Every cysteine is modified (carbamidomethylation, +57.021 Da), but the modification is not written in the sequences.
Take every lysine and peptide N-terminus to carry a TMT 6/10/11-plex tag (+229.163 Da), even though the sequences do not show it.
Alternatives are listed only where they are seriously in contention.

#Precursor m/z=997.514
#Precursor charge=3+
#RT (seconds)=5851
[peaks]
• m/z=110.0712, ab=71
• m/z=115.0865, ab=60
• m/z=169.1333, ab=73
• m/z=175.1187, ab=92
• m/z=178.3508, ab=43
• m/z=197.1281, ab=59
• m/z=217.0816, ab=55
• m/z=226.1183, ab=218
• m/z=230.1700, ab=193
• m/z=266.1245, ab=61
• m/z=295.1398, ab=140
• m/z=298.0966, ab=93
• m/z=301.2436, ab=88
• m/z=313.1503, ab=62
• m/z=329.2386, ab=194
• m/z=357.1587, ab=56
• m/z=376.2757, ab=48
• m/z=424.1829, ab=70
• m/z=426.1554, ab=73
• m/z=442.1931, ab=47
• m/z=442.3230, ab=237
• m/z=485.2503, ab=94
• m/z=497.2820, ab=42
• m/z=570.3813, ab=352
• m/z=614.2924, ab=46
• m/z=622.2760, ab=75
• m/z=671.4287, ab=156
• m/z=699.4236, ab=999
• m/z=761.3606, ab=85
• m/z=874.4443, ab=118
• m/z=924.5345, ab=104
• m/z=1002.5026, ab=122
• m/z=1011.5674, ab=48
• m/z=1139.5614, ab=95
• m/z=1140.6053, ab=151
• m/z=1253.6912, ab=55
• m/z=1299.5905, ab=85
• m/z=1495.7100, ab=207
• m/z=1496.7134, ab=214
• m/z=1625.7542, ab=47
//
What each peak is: [(175.1187, "y1"), (485.2503, "y3"), (614.2924, "y4"), (761.3606, "y5"), (874.4443, "y6"), (1002.5026, "y7"), (1139.5614, "y8"), (1299.5905, "y9"), (1495.7100, "y11"), (329.2386, "b1"), (442.3230, "b2"), (570.3813, "b3"), (699.4236, "b4"), (924.5345, "b6"), (1011.5674, "b7"), (1140.6053, "b8"), (1253.6912, "b9"), (301.2436, "a1"), (671.4287, "a4"), (169.1333, "int(PV-CO)"), (197.1281, "int(PV)"), (217.0816, "int(SE)"), (226.1183, "int(PQ)"), (266.1245, "int(HQ)"), (295.1398, "int(PQS-H2O)"), (298.0966, "int(CH)"), (313.1503, "int(PQS)"), (357.1587, "int(PVC)"), (424.1829, "int(FEF)"), (426.1554, "int(CHQ)"), (442.1931, "int(EPQS)"), (622.2760, "int(PVCHQ)"), (110.0712, "imm H"), (230.1700, "cleaved tag"), (1496.7134, "y11 M+1")]
Candidate sequences: {"VIQEPQSELLEPVCHQLFEFYR": "near certain, 99%"}
Modifications: only the fixed ones; Observed mass: 2989.520 Da; Order not shown by the fragments: P5-Q6, L10-E11, P12-V13, F20-Y21

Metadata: Species listed for the study: Homo sapiens and Mus musculus. Conditions of this sample: material: patient-derived xenograft tumor; clinical group: ER-positive breast cancer; fraction: 04. The protein sample was treated with trypsin for digestion. Fragmentation was carried out by HCD, with LTQ Orbitrap as the instrument.